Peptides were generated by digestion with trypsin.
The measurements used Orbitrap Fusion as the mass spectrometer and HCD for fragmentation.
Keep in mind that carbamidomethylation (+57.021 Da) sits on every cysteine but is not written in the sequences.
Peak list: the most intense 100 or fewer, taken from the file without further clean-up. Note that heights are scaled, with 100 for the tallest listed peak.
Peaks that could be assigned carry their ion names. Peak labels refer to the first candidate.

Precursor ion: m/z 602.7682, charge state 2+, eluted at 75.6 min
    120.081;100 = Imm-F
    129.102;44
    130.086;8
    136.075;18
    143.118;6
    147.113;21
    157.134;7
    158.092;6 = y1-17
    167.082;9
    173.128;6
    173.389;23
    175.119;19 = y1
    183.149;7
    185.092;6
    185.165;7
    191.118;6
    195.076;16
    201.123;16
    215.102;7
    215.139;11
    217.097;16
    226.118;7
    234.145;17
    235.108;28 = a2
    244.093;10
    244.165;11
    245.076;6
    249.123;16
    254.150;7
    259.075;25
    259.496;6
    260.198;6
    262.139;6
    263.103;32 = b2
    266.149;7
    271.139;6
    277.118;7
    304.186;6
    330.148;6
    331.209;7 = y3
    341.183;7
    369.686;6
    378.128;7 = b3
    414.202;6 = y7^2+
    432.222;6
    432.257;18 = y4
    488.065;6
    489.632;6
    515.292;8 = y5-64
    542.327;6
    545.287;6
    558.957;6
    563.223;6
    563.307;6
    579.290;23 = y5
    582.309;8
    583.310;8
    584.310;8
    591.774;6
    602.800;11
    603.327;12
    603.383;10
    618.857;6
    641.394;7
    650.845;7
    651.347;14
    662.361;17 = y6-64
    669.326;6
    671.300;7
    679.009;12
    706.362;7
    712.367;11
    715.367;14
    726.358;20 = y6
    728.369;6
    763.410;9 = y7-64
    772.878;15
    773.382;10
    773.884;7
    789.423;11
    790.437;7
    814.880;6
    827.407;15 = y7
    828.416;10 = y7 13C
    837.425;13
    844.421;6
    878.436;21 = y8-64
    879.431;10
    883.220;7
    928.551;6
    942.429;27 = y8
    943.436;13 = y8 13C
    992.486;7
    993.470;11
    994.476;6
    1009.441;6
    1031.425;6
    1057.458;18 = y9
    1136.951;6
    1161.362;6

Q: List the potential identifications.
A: FDDTFM[+15.9949]TGVR (0.99)

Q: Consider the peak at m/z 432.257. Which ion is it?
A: m/z 432.257 corresponds to y4, i.e. the last 4 residues (TGVR), charge 1+.

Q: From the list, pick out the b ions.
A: b2 and b3.

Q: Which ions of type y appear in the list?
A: y1, y3, y4, y5, y6, y7, y8 and y9.